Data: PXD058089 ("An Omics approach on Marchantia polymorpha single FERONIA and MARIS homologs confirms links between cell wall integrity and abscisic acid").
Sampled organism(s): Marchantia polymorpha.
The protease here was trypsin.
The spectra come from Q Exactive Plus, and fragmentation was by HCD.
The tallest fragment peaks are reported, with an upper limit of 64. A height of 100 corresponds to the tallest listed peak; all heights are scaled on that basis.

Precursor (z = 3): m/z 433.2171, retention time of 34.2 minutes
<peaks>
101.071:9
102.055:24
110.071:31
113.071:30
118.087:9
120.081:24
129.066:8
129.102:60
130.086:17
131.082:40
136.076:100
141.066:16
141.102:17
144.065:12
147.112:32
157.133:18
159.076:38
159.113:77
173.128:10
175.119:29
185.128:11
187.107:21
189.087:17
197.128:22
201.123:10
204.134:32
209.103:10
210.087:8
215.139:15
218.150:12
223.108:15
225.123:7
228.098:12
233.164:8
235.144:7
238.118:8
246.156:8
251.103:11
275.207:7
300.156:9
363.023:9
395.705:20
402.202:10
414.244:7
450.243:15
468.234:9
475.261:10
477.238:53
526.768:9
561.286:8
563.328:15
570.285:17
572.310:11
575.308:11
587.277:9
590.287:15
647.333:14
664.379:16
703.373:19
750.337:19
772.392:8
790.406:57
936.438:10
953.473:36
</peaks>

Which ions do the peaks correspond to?
y1-18 (129.10), y1-17 (130.09), a2 (131.08), imm(Y) (136.08), b2-18 (141.07), y1 (147.11), b2 (159.08), internal-SL-28 (173.13), y2-17 (187.11), internal-TS (189.09), internal-SL (201.12), y2 (204.13), internal-YS-28 (223.11), b3-18 (228.10), internal-YS (251.10), y7^2 (395.71), y8-18^2 (468.23), y4 (475.26), y8^2 (477.24), y9^2 (526.77), y10-18^2 (561.29), y10^2 (570.29), y5 (590.29), y6 (703.37), y7-18 (772.39), y7 (790.41), y8-17 (936.44), y8 (953.47)

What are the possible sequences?
GTSVYSLDRDGK, 99%